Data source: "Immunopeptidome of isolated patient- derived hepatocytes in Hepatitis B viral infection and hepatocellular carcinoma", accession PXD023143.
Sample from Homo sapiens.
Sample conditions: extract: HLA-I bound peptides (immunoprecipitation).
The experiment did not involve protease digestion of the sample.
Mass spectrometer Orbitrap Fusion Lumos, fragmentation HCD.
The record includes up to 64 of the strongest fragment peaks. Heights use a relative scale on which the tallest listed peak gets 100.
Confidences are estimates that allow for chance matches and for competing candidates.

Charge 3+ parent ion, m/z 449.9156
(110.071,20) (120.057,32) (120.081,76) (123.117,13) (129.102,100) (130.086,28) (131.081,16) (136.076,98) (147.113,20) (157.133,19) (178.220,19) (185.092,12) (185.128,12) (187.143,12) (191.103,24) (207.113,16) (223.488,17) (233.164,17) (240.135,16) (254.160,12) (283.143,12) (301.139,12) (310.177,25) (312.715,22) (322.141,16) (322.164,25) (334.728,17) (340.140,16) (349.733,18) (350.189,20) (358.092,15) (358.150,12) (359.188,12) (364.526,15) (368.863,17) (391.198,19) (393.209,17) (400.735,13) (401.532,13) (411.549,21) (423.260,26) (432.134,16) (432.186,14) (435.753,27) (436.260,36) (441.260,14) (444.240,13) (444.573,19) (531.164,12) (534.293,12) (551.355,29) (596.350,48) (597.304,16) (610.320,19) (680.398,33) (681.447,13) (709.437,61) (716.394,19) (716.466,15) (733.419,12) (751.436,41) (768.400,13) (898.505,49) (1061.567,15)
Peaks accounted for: 147.113 y1+ +K; 310.177 y2+ +Y; 423.260 y3+ +L; 551.355 y4+ +K; 680.398 y5+ +E; 751.436 y6+ +A; 898.505 y7+ +F; 1061.567 y8+ +Y; 610.320 y10++ +SA; 597.304 b5+; 129.102 y1-H2O+; 130.086 y1-NH3+; 733.419 y6-H2O+; 444.240 p-NH3+++; 322.141 int SAY; 534.293 int EKLY; 120.081 F immonium; 136.076 Y immonium; 444.573 p-NH3+++ iso1
Sequence: KSAYFAEKLYK
Assignment confidence: very high, 99%
Mods: none; Monoisotopic mass: 1346.7234 Da; Share of listed intensity explained: 43%; From protein: Annexin A4 (ANXA4, P09525); Location: 246-256; Observed mass: 1346.725 Da